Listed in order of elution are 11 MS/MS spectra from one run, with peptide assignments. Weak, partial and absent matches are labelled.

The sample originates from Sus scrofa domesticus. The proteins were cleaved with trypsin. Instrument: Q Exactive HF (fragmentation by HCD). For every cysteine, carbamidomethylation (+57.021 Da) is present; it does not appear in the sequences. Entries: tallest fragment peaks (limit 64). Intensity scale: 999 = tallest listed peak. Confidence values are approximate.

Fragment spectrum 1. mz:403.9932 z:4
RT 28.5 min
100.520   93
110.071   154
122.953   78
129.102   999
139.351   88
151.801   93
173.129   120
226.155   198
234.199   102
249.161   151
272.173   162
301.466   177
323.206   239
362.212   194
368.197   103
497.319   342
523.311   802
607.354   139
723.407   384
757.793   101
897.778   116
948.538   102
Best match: LSAKPAPPKPEPRPK
How sure: tentative, 45%
Lower-ranked matches: LSAKPAPPKPEPKPR, tentative, 40%
The fragments do not clearly separate these candidates.
Peaks accounted for for the first candidate:
497.319,y4
723.407,y6
362.212,y6++
523.311,y9++
249.161,b5++
607.354,b12++
129.102,y1-H2O
226.155,y2-H2O
173.129,a2
323.206,int PPK

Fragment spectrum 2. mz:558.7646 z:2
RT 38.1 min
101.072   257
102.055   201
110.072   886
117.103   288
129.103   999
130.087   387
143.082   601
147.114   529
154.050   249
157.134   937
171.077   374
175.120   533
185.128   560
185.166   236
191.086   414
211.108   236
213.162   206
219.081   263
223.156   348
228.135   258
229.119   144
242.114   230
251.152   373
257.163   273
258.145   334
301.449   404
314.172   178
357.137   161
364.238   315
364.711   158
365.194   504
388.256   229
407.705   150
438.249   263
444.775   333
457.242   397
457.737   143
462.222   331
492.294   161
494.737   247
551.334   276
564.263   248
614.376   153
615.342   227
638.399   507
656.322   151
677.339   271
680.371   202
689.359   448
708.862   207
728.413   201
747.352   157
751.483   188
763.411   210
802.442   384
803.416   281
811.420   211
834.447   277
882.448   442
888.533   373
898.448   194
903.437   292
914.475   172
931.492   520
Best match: SMAM[Oxidation]ELGPHK
How sure: fair, 65%
Lower-ranked matches: SM[Oxidation]AMELGPHK, speculative, 35%
Same sequence; the site is what is uncertain.
Peaks accounted for for the first candidate:
147.114,y1
438.249,y4
551.334,y5
680.371,y6
898.448,y8
219.081,b2
129.103,y1-H2O
130.087,y1-NH3
763.411,y7-CH4SO
834.447,y8-CH4SO
191.086,a2
102.055,imm(E)
110.072,imm(H)
Likely co-fragmented peptide: VQHIHLLQK (2+, m/z 558.34): b2 228.135, b3 365.194, y3 388.256, b5 615.342, y5 638.399, y6 751.483

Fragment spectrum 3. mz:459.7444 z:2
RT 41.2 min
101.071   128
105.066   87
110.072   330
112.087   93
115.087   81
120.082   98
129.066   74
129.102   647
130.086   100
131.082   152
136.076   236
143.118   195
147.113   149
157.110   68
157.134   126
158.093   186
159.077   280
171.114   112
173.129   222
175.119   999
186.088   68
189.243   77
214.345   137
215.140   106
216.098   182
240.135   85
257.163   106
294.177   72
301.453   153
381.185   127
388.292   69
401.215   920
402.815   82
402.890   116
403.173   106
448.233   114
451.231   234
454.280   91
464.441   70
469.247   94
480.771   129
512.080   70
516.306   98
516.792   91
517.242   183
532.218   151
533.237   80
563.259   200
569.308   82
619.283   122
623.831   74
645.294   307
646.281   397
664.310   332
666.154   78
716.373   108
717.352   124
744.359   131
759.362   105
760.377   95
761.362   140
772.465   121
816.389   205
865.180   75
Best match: no confident match

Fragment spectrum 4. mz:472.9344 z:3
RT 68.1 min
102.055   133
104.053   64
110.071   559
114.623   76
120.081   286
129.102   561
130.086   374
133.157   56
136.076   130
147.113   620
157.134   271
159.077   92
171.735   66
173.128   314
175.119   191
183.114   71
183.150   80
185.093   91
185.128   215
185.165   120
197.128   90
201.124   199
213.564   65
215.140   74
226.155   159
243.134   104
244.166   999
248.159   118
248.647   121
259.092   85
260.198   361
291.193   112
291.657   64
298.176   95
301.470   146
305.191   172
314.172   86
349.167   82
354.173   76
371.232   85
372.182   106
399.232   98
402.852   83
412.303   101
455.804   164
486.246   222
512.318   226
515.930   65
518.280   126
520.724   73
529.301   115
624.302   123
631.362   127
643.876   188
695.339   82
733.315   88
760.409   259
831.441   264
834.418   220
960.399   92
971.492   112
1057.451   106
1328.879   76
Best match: IERLPLAGSTMTK
How sure: firm, 99%
Share of listed intensity explained: 26%
Peaks accounted for:
147.113,y1
248.159,y2
624.302,y6
695.339,y7
243.134,b2
399.232,b3
512.318,b4
305.191,b5++
129.102,y1-H2O
130.086,y1-NH3
215.140,a2
102.055,imm(E)
104.053,imm(M)

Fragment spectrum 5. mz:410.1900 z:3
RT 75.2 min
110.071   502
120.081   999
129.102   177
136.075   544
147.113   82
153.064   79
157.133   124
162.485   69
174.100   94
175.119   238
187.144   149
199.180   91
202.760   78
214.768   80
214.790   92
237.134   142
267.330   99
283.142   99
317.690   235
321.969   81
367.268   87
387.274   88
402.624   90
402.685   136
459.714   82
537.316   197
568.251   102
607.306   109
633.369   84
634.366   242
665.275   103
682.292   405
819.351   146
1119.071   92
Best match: FYVHNDMFR
How sure: good, 95%
Share of listed intensity explained: 54%
Protein match: Ras GTPase-activating protein-binding protein 2 (G3BP2, A0A4X1T382)
Residues: 124-132
Peaks accounted for:
175.119,y1
568.251,y4
682.292,y5
819.351,y6
459.714,y7++
283.142,a2
237.134,int VH
110.071,imm(H)
120.081,imm(F)
136.075,imm(Y)

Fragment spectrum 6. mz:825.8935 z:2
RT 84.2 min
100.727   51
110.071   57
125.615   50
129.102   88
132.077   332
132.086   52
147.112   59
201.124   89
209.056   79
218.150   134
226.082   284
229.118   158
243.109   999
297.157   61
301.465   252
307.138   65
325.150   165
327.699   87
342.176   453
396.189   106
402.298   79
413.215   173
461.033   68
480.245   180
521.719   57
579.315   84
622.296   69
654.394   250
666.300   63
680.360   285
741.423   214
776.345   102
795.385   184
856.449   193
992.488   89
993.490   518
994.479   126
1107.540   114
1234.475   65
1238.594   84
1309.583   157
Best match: ANLNGMVISEDTVCK
How sure: fair, 65%
Peaks accounted for:
147.112,y1
307.138,y2
622.296,y5
1238.594,y11
413.215,b4
129.102,y1-H2O
396.189,b4-NH3

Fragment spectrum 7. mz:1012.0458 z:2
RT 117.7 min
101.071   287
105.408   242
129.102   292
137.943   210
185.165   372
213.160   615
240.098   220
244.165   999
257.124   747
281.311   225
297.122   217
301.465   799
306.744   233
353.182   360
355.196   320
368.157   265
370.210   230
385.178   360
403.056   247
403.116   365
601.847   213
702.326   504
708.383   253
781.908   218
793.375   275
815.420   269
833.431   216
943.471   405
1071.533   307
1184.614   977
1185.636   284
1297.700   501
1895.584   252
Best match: not identified

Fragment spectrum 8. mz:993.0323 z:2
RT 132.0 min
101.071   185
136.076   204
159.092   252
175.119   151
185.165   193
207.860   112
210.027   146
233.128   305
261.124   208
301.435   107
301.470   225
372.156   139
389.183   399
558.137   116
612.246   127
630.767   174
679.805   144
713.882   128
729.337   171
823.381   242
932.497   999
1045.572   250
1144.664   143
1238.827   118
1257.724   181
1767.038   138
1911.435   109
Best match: QAGDWAVLVLPPQPSPGPR
How sure: good, 90%
Share of listed intensity explained: 43%
Peaks accounted for:
175.119,y1
932.497,y9
1045.572,y10
1144.664,y11
1257.724,y12
372.156,b4
612.246,b6-NH3
101.071,a1
159.092,imm(W)

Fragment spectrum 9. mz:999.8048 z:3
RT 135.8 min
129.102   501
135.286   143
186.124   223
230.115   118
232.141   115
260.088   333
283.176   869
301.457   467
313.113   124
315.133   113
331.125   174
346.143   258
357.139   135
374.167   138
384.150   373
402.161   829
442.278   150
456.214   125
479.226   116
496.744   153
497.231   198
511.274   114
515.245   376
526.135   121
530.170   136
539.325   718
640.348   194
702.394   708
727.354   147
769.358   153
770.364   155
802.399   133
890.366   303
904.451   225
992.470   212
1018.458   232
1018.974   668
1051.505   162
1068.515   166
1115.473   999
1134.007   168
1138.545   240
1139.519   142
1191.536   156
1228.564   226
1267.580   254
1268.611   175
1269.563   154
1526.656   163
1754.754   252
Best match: unknown

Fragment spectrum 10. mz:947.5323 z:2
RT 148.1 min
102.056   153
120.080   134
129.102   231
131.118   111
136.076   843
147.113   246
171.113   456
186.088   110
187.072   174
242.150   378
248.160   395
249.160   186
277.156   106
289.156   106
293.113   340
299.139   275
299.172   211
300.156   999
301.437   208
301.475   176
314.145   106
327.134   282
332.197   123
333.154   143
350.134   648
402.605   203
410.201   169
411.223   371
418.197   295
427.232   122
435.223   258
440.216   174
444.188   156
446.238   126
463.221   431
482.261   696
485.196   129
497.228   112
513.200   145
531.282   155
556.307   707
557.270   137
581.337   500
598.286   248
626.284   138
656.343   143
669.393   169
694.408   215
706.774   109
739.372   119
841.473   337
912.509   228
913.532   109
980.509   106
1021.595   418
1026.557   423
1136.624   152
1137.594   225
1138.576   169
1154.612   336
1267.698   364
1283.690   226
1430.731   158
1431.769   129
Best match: LQANLAFDPAALLPGASPK
How sure: good, 85%
Share of listed intensity explained: 18%
Peaks accounted for:
147.113,y1
556.307,y6
669.393,y7
1021.595,y11
1136.624,y12
1283.690,y13
242.150,b2
427.232,b4
129.102,y1-H2O
410.201,b4-NH3
120.080,imm(F)
Likely co-fragmented peptide: LGEYYLQNAFLVAYTK (2+, m/z 946.99): b2 171.113, y2 248.160, b3 300.156, y3 411.223, y4 482.261, b5 626.284, y6 694.408, y9 1026.557, y10 1154.612, y11 1267.698

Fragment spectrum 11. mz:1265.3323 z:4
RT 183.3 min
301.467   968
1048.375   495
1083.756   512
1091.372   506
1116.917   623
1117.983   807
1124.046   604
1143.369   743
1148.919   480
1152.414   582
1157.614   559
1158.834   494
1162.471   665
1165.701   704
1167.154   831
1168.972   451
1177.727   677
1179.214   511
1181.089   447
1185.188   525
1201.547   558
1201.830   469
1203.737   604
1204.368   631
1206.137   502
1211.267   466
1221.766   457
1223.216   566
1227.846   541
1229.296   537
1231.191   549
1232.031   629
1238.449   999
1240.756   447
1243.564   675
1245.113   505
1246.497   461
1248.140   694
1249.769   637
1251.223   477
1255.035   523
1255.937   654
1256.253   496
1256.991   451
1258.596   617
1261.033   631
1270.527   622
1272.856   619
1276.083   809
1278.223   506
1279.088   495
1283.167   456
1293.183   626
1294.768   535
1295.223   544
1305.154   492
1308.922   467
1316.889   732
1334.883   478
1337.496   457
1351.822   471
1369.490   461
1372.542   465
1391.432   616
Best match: unknown